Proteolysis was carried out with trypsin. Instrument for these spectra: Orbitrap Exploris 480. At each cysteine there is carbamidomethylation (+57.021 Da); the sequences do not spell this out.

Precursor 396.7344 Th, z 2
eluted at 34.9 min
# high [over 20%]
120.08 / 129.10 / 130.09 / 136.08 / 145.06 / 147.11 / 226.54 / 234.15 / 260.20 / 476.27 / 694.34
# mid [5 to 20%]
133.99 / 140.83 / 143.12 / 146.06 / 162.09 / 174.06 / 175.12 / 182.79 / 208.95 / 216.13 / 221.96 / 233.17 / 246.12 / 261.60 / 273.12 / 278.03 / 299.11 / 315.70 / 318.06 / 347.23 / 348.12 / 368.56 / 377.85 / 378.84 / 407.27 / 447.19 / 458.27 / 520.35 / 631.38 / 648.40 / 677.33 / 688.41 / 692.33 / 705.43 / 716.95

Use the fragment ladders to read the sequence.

In neutral form, the 2+ precursor at m/z 396.7344 has a mass of 791.454 Da.

The y series is read from the C-terminus and starts from water plus a proton (19.018):
y1 147.11: +128.09 = K
y2 260.20: +113.09 = L/I
y3 407.27: +147.07 = F
y4 520.35: +113.08 = L/I
y6 705.43: +185.08 = a gap that could be A + N, or G + Q
Whole peptide (MH+) minus the last y ion: 87.03 = S

With a proton (1.007) as the starting point, the b ladder from the N-terminus reads:
b2 145.06: +144.05 = a gap that could be G + S
b3 273.12: +128.06 = Q

Between the cleavages of b 145.06 and y 705.43, by the precursor mass: 57.02 = G

Matched to SGQLFLK, 791.454 Da calc. The steps do not tell L from I, so the letters chosen there are not shown by the ladders.

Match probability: 0.99
Peak annotations:
immonium F: 120.08
y1-H2O: 129.10
y1-NH3: 130.09
b2: 145.06
y1: 147.11
y2: 260.20
b3: 273.12
y3: 407.27
y4: 520.35
y5-NH3: 631.38
y6-NH3: 688.41
y6: 705.43